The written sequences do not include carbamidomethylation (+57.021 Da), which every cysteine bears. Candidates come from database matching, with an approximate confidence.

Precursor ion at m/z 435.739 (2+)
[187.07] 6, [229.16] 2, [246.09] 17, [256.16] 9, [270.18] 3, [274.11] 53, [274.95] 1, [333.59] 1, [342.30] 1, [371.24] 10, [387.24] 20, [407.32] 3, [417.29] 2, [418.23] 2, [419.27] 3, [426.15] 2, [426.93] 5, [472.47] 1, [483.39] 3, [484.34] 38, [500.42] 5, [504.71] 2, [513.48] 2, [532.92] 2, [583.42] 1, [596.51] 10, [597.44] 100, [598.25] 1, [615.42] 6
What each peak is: 371.24 (y3 +DAR[Label:13C(6)15N(4)]) | 484.34 (y4 +L) | 597.44 (y5 +L) | 274.11 (b2 +SW) | 387.24 (b3 +L) | 500.42 (b4 +L) | 615.42 (b5 +D) | 246.09 (a2) | 256.16 (b2-H2O or y2) | 426.93 (prec-H2O++) | 598.25 (y5 M+1)
Hits: {"SWLLDAR[Label:13C(6)15N(4)]": 0.99}
Modified residues: a heavy SILAC label on R7; Theoretical neutral mass: 869.4635 Da; Backbone bonds with an ion: 4 of 6; Organism: Staphylococcus aureus; Neutral mass: 869.463 Da; Residues the ladder does not order: S1-W2, A6-R7

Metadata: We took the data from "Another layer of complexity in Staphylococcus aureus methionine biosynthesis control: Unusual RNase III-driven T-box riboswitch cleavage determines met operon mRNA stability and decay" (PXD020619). organism=Staphylococcus aureus subsp. aureus str. Newman. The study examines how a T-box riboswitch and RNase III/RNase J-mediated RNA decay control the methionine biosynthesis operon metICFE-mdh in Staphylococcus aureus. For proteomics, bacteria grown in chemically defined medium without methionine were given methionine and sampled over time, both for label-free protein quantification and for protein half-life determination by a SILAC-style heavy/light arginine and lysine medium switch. Recorded for this sample: strain: Newman; material: cells; medium: chemically defined medium without methionine; treatment: methionine addition after methionine deprivation; dose: 10 mM methionine. Digested with trypsin. The fragment scans are low resolution (about ±0.5 m/z).